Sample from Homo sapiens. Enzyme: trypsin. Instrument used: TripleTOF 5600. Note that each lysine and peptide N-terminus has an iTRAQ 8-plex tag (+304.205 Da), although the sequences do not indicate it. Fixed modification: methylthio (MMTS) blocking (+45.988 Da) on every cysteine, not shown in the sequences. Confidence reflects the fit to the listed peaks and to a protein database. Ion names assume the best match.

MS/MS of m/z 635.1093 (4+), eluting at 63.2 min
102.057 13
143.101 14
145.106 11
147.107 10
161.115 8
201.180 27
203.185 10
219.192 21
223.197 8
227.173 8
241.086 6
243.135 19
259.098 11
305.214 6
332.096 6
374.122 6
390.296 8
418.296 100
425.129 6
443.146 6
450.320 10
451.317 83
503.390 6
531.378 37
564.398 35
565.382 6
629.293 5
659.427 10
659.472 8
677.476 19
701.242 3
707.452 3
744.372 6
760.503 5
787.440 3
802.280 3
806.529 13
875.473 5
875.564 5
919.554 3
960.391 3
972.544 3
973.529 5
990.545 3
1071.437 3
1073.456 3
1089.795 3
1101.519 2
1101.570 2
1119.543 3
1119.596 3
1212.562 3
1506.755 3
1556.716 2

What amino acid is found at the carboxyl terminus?
K (lysine).

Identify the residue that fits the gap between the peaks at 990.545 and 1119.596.
The spacing of 129.051 matches glutamate (E), whose residue mass is 129.043.

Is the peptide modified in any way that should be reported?
Negative.

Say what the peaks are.
451.317 (y1 +K), 564.398 (y2 +L), 677.476 (y3 +L), 806.529 (y4 +E), 418.296 (b1 +L), 531.378 (b2 +L), 659.427 (b3 +Q), 990.545 (b6 +TDD), 1119.596 (b7 +E), 659.472 (y3-H2O), 972.544 (b6-H2O), 973.529 (b6-NH3), 1101.570 (b7-H2O), 390.296 (a1), 503.390 (a2), 227.173 (internal-LL), 243.135 (internal-LE), 305.214 (intact tag)

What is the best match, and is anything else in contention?
LLQTDDEEEAGLLELLK
Conf.: 0.99
Alternative assignments: nothing close

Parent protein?
Exportin-2 (CSE1L, P55060), residues 252 to 268.

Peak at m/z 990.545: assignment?
The peak at m/z 990.545 comes from b6, that is, the first 6 residues (LLQTDD), charge 1+.

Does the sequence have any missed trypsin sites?
There are none.

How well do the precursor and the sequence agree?
Since the calculated m/z is 635.1097, the error works out to -0.6 ppm.